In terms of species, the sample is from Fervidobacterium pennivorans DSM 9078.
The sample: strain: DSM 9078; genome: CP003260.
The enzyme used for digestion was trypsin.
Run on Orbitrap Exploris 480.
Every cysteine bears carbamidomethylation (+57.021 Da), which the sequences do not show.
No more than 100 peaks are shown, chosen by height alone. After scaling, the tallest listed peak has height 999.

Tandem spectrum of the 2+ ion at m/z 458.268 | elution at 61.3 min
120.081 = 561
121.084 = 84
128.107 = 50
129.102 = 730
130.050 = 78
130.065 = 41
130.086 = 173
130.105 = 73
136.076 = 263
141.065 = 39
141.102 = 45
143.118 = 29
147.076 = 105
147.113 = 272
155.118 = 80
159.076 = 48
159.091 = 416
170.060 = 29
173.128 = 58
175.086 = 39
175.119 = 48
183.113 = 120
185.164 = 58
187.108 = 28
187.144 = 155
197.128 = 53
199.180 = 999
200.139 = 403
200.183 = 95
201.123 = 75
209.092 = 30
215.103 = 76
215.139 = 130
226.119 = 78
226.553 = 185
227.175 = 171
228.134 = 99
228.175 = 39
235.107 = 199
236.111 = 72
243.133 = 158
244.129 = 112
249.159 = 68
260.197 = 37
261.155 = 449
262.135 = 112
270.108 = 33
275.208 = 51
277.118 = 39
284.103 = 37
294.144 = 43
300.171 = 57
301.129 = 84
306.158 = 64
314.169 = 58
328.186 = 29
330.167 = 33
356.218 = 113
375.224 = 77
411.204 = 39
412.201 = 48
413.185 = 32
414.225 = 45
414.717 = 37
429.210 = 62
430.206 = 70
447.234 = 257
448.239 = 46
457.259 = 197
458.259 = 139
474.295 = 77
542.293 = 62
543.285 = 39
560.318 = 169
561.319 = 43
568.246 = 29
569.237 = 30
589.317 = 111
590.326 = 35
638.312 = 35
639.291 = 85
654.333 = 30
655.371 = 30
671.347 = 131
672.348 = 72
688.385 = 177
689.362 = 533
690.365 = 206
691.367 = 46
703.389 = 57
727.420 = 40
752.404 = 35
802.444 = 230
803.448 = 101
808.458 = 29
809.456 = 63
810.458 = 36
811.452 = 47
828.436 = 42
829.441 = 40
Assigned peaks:
  129.102 y1-H2O+
  130.086 y1-NH3+
  147.113 y1+
  159.091 imm. W
  199.180 a2+
  200.183 a2+ M+1
  227.175 b2+
  244.129 y2-NH3+
  261.155 y2+
  356.218 b3+
  411.204 internal-ELW-H2O
  429.210 internal-ELW
  430.206 y3-NH3+
  447.234 y3+
  448.239 y3+ M+1
  542.293 internal-IELW
  560.318 y4+
  561.319 y4+ M+1
  671.347 y5-H2O+
  672.348 y5-H2O+ M+1
  689.362 y5+
  690.365 y5+ M+1
  691.367 y5+ M+2
  752.404 b6-NH3+
  802.444 y6+
  803.448 y6+ M+1
Candidates: {"IIELWNK": 0.99}
Formula: C44H70N10O11
Calculated mass: 914.5226 Da
Bonds covered: 6 of 6
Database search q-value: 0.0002
Species: Fervidobacterium pennivorans
Precursor neutral mass: 914.521 Da
Probable second peptide in the scan: NLVDVLDK (2+), giving b2+ 228.134, y3+ 375.224, y4+ 474.295, y5+ 589.317, y6+ 688.385